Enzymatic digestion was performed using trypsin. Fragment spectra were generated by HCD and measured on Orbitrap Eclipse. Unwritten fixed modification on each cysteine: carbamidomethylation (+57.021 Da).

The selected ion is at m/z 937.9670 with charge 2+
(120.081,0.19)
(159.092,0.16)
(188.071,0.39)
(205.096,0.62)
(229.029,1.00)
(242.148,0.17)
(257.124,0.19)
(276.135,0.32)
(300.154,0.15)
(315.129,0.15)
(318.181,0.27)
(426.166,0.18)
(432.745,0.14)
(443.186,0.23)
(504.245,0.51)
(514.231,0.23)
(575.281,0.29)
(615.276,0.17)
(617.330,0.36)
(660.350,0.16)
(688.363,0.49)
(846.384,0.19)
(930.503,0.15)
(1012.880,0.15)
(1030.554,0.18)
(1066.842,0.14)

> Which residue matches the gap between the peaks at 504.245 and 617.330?
The gap equals 113.085 and corresponds to leucine or isoleucine (L/I), which has a residue mass of 113.084.

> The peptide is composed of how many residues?
Its length is 17 residues.

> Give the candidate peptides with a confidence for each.
LADFGLAIEVQGEQQAW
Reliability: high, 99%

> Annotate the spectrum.
y1 205.096, y2 276.135, y7 846.384, b3 300.154, b5 504.245, b6 617.330, b7 688.363, b9 930.503, GLA internal 242.148, QQ internal 257.124, QGE internal 315.129, FGL internal 318.181, QGEQ internal 443.186, imm. F 120.081, imm. W 159.092

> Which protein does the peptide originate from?
Calcium/calmodulin-dependent protein kinase type II subunit gamma (CAMK2G, Q13555), residues 155 to 171.

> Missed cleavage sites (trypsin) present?
No site was missed.

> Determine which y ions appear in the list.
y1, y2 and y7.

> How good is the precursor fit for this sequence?
By calculation the m/z is 937.9678, which means an error of -0.8 ppm.